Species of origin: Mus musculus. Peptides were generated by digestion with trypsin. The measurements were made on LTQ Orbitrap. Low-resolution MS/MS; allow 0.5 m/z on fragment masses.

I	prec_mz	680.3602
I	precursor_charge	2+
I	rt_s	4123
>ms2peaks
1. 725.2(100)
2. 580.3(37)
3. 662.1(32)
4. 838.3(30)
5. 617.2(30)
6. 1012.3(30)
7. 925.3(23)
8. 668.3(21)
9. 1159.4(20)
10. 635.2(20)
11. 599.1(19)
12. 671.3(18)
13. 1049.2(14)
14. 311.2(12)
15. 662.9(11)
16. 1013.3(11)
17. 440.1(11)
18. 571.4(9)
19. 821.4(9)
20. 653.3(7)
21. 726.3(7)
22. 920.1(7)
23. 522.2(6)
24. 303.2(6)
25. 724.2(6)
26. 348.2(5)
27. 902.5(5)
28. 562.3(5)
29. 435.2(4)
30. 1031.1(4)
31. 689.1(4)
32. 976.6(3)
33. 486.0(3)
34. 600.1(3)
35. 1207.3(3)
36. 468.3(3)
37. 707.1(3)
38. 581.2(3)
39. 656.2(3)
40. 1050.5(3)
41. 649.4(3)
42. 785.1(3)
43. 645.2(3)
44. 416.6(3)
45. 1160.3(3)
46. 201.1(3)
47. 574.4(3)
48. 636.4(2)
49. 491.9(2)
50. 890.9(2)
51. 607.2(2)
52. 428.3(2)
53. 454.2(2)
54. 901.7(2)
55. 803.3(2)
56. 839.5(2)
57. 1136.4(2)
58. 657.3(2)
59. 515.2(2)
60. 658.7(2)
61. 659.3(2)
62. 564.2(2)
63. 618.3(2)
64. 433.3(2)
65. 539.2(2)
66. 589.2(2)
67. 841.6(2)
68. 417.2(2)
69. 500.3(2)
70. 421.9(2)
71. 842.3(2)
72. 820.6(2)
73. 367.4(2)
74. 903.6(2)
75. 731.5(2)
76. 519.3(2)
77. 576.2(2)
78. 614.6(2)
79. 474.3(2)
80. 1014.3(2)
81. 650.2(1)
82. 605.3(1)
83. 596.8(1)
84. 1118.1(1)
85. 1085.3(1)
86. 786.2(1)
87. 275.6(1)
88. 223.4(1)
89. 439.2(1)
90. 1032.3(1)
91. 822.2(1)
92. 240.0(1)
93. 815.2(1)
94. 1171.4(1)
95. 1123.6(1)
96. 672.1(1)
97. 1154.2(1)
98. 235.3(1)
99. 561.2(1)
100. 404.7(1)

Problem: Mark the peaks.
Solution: 311.2 is y(3); 440.1 is y(4); 668.3 is y(6); 725.2 is y(7); 838.3 is y(8); 925.3 is y(9); 1012.3 is y(10); 1159.4 is y(11); 580.3 is y(11)²⁺; 201.1 is b(2); 348.2 is b(3); 435.2 is b(4); 635.2 is b(6); 1049.2 is b(10); 1136.4 is b(11); 1207.3 is b(12); 707.1 is y(7)-H2O; 571.4 is y(11)-H2O²⁺; 617.2 is b(6)-H2O; 803.3 is b(8)-H2O; 607.2 is a(6); 821.4 is b(8) or y(8)-NH3; 671.3 is prec-H2O²⁺; 618.3 is b(6)-H2O+i; 636.4 is b(6)+i; 726.3 is y(7)+i; 839.5 is y(8)+i; 1013.3 is y(10)+i; 1160.3 is y(11)+i

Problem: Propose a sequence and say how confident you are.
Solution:
- SLFSSIGEVESAK[Label:13C(6)] | very strong, 99%

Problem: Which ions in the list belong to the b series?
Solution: b2, b3, b4, b6, b10, b11 and b12.